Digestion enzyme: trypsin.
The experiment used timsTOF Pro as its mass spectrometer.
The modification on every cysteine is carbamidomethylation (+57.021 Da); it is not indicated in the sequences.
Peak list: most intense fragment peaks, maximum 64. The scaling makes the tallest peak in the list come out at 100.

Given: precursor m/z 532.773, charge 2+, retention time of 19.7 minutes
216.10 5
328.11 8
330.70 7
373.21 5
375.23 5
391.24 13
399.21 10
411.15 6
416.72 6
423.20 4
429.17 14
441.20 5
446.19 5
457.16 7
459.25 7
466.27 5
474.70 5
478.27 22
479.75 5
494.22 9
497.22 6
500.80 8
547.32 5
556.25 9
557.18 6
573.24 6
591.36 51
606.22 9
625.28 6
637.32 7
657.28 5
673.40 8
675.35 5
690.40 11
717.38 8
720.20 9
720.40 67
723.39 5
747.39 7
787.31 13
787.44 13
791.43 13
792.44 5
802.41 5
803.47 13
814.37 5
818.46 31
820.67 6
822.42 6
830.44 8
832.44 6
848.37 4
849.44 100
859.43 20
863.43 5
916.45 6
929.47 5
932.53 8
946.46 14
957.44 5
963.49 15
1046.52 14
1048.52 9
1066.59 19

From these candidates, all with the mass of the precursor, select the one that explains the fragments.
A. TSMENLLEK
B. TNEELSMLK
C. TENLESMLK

Candidate B.

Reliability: almost certain
What each peak is: 216.10 b2; 328.11 b3-NH3; 391.24 y3; 416.72 y7-NH3^2; 457.16 b4-NH3; 478.27 y4; 591.36 y5; 657.28 b6-NH3; 720.40 y6; 849.44 y7; 946.46 y8-NH3; 963.49 y8